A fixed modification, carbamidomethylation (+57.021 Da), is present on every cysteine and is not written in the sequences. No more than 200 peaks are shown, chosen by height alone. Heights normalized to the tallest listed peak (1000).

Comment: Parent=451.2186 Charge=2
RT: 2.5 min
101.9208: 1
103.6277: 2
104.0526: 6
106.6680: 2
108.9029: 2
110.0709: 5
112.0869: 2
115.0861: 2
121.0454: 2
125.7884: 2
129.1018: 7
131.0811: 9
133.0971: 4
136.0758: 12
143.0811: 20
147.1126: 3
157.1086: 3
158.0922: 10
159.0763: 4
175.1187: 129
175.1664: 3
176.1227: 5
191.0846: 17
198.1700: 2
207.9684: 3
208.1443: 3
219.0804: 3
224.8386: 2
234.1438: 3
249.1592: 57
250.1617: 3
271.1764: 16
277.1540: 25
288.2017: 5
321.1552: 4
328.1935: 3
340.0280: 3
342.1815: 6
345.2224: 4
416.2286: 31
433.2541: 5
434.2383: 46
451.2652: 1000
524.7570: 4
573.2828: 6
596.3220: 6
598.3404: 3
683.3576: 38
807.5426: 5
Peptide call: SMSGGHGLR
Estimated confidence: probable, 95%
Modified residues: none
Monoisotopic mass: 900.4236 Da
Precursor error: -1.0 ppm
Share of listed intensity explained: 17%
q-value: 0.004
Measured neutral mass: 900.423 Da
What each peak is: 175.1187 y1 | 683.3576 y7 | 191.0846 a2 | 271.1764 y2-NH3 | 158.0922 y1-NH3 | 104.0526 Imm-M | 342.1815 y7²⁺ | 596.3220 y6 | 110.0709 Imm-H | 288.2017 y2 | 176.1227 y1 isotope | 345.2224 y3 | 219.0804 b2 | 157.1086 y1-H2O | 328.1935 y3-NH3 | 112.0869 Imm-R-NH3

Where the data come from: Sample details: material: cells. Enzyme: trypsin. Data were collected on Orbitrap Fusion Lumos.